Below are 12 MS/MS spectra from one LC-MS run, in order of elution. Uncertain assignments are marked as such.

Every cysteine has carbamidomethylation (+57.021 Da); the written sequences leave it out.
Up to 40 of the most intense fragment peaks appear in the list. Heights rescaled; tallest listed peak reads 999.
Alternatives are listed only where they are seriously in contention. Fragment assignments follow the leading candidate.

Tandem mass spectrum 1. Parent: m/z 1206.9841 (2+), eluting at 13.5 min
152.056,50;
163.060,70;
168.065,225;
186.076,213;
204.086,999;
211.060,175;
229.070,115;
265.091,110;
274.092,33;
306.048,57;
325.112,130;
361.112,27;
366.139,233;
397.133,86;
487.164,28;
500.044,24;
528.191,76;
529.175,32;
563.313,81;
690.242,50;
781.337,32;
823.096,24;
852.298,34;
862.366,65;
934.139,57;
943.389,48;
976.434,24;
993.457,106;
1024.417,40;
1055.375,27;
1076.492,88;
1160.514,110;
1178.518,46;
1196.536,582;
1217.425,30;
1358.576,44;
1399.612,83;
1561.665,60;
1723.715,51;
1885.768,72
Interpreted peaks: nothing assigned
Putative peptide: no confident match

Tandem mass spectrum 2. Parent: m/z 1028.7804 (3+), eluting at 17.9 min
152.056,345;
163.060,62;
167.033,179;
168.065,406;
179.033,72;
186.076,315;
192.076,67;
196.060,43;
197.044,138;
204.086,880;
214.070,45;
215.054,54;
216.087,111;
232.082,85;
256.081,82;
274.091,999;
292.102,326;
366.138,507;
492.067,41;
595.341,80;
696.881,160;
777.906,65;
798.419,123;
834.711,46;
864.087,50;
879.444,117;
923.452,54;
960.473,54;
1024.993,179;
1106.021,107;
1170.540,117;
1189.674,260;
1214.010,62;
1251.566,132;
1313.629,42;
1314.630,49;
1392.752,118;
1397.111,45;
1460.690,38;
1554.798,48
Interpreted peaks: nothing assigned
Putative peptide: no reliable match

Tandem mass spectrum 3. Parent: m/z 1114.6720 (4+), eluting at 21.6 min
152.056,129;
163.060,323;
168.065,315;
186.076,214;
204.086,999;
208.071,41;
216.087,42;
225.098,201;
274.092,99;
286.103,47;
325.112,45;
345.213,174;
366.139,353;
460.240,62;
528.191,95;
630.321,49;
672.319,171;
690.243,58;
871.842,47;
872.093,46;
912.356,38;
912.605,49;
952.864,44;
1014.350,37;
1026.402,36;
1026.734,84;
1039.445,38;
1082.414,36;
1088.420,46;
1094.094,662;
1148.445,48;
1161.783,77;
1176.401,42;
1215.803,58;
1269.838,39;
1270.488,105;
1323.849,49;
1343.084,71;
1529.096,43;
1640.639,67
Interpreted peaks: nothing assigned
Putative peptide: none found

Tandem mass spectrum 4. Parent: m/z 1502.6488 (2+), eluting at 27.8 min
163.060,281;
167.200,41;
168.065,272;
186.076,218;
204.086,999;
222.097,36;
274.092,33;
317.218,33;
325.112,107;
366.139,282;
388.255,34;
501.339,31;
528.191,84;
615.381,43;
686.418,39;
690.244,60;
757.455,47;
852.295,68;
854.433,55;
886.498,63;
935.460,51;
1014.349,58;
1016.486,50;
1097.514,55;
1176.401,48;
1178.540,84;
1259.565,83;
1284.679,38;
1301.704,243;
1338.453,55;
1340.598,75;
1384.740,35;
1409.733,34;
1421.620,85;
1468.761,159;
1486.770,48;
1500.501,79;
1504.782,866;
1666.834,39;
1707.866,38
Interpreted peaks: [(168.065, "HexNAc-2H2O"), (186.076, "HexNAc-H2O"), (204.086, "HexNAc"), (317.218, "y3"), (366.139, "HexHexNAc"), (388.255, "y4"), (501.339, "y5"), (528.191, "Hex2HexNAc"), (615.381, "y6"), (686.418, "y7"), (757.455, "y8"), (854.433, "Y2(2+)"), (886.498, "y9"), (935.460, "Y3(2+)"), (1016.486, "Y4(2+)"), (1097.514, "Y5(2+)"), (1301.704, "Y0"), (1504.782, "Y1"), (1707.866, "Y2")]
Putative peptide: NSTIEAANLAGLK, glycosylated (about 1703 Da of glycan, composition uncertain)
Match probability: 90%
Next best: nothing close

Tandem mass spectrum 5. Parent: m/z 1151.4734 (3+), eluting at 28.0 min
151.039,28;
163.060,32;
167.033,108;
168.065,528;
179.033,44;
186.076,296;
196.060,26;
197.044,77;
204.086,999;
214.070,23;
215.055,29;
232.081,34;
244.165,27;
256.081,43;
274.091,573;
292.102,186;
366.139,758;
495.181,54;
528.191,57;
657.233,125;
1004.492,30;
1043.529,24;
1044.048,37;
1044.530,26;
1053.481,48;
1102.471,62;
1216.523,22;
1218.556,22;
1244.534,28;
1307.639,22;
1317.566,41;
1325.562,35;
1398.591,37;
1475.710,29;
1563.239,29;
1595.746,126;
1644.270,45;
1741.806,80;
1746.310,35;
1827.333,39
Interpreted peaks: nothing assigned
Putative peptide: no confident match

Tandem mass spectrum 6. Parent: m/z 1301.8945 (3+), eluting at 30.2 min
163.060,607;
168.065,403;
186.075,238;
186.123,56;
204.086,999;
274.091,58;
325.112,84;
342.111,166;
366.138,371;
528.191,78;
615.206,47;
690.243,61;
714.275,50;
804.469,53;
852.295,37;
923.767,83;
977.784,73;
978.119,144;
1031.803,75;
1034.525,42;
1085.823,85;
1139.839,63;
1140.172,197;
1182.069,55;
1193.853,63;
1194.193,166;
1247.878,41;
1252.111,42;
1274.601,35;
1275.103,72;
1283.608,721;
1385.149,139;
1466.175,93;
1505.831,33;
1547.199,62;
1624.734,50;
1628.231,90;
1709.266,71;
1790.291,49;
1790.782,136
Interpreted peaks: nothing assigned
Putative peptide: none found

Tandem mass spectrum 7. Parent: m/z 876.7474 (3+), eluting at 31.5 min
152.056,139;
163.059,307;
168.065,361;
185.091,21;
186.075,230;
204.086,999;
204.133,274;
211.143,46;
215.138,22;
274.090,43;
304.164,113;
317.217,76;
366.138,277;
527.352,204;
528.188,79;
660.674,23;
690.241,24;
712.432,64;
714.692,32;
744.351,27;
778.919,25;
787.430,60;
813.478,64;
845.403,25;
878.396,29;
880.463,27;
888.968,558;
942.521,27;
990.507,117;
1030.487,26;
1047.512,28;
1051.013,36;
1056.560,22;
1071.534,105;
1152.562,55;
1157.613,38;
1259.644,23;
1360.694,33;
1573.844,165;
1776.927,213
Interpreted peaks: [(168.065, "HexNAc-2H2O"), (186.075, "HexNAc-H2O"), (204.086, "HexNAc"), (204.133, "y2"), (211.143, "internal-PL"), (215.138, "internal-IT"), (304.164, "b3"), (317.217, "y3"), (366.138, "HexHexNAc"), (527.352, "y5"), (528.188, "Hex2HexNAc"), (660.674, "Y2(3+)"), (712.432, "y7"), (714.692, "Y3(3+)"), (744.351, "b7-17"), (787.430, "Y0(2+)"), (813.478, "y8"), (845.403, "b8-17"), (888.968, "Y1(2+)"), (942.521, "y9"), (990.507, "Y2(2+)"), (1030.487, "b10-17"), (1047.512, "b10"), (1056.560, "y10"), (1071.534, "Y3(2+)"), (1152.562, "Y4(2+)"), (1157.613, "y11"), (1573.844, "Y0"), (1776.927, "Y1")]
Putative peptide: GVFITNETGQPLIGK plus an N-glycan near 1054 Da; its composition is open
Match probability: 90%
Next best: nothing close

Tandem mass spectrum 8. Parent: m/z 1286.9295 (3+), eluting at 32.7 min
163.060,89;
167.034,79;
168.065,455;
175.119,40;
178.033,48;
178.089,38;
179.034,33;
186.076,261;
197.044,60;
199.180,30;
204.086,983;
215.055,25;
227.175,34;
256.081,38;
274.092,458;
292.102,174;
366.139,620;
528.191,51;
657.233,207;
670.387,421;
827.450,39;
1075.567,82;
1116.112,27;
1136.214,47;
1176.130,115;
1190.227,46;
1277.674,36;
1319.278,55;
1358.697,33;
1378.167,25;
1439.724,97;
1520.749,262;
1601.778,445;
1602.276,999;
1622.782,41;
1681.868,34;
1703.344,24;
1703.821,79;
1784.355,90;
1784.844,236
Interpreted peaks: nothing assigned
Putative peptide: unidentified

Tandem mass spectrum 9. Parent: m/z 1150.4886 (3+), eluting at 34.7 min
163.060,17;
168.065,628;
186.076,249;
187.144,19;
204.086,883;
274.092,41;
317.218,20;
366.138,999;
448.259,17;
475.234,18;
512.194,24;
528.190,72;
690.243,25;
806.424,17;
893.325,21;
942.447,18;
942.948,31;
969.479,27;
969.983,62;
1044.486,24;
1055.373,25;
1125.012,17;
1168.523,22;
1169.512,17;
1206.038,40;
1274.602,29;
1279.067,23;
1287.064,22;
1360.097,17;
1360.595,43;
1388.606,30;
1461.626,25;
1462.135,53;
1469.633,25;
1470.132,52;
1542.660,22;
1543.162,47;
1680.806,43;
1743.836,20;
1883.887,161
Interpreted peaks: [(168.065, "HexNAc-2H2O"), (186.076, "HexNAc-H2O"), (187.144, "a2"), (204.086, "HexNAc"), (317.218, "y3"), (366.138, "HexHexNAc"), (448.259, "y4"), (512.194, "HexHexNAcFuc"), (528.190, "Hex2HexNAc"), (806.424, "y7"), (942.447, "Y1(2+)"), (942.948, "Y1(2+) M+1"), (1125.012, "Y3(2+)"), (1168.523, "y10"), (1206.038, "Y4(2+)"), (1287.064, "Y5(2+)"), (1680.806, "Y0"), (1883.887, "Y1")]
Putative peptide: TLLNASCDNMLMGIK, glycosylated (about 1769 Da of glycan, composition uncertain)
Match probability: 90%
Next best: nothing close

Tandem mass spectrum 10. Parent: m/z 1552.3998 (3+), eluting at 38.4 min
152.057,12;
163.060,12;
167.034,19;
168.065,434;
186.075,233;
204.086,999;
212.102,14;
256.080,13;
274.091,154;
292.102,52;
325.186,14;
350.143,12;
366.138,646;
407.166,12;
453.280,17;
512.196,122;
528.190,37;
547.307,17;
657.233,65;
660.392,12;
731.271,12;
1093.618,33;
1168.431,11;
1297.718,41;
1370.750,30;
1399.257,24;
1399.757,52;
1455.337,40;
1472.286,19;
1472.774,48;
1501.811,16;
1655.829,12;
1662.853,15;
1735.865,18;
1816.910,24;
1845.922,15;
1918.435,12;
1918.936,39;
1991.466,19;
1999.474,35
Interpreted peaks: nothing assigned
Putative peptide: not identified

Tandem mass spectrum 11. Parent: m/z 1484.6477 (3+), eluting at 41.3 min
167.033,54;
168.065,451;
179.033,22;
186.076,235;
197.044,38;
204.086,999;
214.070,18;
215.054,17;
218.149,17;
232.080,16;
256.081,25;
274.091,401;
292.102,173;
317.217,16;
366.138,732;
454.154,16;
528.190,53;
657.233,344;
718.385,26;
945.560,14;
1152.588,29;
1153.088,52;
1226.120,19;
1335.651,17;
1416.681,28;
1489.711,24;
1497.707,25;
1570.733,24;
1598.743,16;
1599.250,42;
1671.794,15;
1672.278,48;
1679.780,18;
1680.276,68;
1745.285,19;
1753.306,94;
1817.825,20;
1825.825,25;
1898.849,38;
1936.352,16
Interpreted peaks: nothing assigned
Putative peptide: unassigned

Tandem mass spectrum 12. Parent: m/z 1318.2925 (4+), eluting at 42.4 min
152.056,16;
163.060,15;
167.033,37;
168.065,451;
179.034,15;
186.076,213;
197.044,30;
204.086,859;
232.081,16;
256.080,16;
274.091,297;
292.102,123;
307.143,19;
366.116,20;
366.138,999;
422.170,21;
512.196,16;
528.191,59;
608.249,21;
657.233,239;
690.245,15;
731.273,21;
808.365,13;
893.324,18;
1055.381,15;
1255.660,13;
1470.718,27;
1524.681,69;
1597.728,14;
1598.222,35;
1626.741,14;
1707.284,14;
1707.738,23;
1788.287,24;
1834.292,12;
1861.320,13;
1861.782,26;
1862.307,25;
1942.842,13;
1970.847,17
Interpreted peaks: nothing assigned
Putative peptide: no peptide assigned

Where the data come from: The peptides come from proteins digested with trypsin. Fragmented using HCD.